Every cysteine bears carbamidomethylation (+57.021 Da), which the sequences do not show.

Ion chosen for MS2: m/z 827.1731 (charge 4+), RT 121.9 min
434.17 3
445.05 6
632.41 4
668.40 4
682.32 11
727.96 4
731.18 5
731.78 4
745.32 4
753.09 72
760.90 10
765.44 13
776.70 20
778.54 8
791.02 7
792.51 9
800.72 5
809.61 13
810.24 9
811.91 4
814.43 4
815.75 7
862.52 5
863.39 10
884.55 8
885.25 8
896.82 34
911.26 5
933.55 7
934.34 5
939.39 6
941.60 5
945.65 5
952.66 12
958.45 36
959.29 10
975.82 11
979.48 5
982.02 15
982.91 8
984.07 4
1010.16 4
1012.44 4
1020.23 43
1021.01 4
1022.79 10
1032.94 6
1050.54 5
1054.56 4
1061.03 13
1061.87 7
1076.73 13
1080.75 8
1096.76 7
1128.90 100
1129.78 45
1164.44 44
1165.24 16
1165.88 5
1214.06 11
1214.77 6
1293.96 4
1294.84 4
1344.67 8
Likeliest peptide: FTNAGQTCVAPDYILVHESVKDDLITALSK (firm, 99%)
Mass error: -0.5 ppm
Intensity explained: 58%
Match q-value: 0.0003
Protein: Aldehyde dehydrogenase (NWMN_1858, A0A0H3KDU5)
Labelled peaks: 434.17 [b4]; 632.41 [y6]; 682.32 [y18³⁺]; 753.09 [y20³⁺]; 776.70 [y21³⁺]; 778.54 [y14²⁺]; 809.61 [y22³⁺]; 863.39 [b8-NH3]; 884.55 [y16²⁺]; 896.82 [y24³⁺]; 958.45 [y26³⁺]; 979.48 [b9]; 982.02 [y27³⁺]; 1020.23 [y28³⁺]; 1022.79 [y18²⁺]; 1050.54 [b10]; 1128.90 [y20²⁺]; 1164.44 [y21²⁺]; 1214.06 [y22²⁺]; 1293.96 [y23²⁺]; 1344.67 [y24²⁺]

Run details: Species sampled: Staphylococcus aureus subsp. aureus str. Newman. The digest was prepared with trypsin. The data were collected using CID fragmentation. Expect fragment mass errors of up to 0.5 m/z.